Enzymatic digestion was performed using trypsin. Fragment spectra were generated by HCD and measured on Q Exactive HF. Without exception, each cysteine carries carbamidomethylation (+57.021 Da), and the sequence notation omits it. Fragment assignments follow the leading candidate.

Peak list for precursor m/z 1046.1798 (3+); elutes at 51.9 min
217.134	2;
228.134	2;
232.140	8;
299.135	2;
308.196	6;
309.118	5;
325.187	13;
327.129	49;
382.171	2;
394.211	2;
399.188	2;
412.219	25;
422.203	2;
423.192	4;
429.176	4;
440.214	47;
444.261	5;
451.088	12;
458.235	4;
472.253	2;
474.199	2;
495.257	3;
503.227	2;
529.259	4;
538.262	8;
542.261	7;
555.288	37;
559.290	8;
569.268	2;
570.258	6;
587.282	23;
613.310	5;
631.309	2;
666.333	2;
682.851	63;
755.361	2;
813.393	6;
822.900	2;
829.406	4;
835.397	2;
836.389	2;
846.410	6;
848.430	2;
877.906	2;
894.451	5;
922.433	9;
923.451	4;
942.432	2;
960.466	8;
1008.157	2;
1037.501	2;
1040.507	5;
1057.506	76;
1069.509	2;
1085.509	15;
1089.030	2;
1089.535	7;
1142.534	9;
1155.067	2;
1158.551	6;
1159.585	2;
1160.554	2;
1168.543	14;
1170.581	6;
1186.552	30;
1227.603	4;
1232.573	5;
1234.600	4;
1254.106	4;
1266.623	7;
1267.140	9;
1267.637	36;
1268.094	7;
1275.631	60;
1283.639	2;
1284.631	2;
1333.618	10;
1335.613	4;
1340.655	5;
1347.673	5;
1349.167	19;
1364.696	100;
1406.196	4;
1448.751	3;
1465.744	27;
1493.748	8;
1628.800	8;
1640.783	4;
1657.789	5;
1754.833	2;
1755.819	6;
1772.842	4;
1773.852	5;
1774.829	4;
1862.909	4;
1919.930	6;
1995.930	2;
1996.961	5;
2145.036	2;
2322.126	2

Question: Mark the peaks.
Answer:
y2 +GR 232.140
y4 +PE 458.235
y5 +P 555.288
y7 +YQ 846.410
y8 +N 960.466
y9 +P 1057.506
y9++ 529.259
y10 +I 1170.581
y11 +P 1267.637
y12 +P 1364.696
y12++ 682.851
y13 +T 1465.744
y14 +Y 1628.800
y16 +PH 1862.909
y17 +G 1919.930
y22++ 1275.631
y23++ +F 1349.167
b3 +DPN 327.129
b4 +L 440.214
b5 +F 587.282
b14++ 836.389
b15 +T 1772.842
b18++ +PPI 1040.507
b19++ +P 1089.030
b21++ +NY 1227.603
y5-NH3 538.262
y12-NH3 1347.673
y16-NH3++ 923.451
y22-H2O++ 1266.623
y23-NH3++ 1340.655
b3-H2O 309.118
b4-H2O 422.203
b4-NH3 423.192
b5-H2O 569.268
b5-NH3 570.258
b6-H2O 666.333
b7-H2O 813.393
b8-H2O 942.432
b15-H2O 1754.833
b15-NH3 1755.819
b15-H2O++ 877.906
a3 299.135
a4 412.219
a5 559.290
int NL 228.134
int PPI 308.196
int PNL 325.187
int PNLF 472.253
int PNYQ 503.227
int PFEKE 631.309
b15 isotope 1773.852

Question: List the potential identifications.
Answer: DPNLFPFEKEGPHYTPPIPNYQPPEGR - 99%

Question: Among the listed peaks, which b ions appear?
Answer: b3, b4, b5, b14, b15, b18, b19 and b21.

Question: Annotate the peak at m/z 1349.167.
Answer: m/z 1349.167 is assigned as y23++, that is, the last 23 residues (FPFEKEGPHYTPPIPNYQPPEGR), charge 2+.

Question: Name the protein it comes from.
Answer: Large ribosomal subunit protein mL40 (MRPL40, Q9NQ50), residues 165 to 191.

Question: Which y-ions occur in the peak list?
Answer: y2, y4, y5, y7, y8, y9, y10, y11, y12, y13, y14, y16, y17, y22 and y23.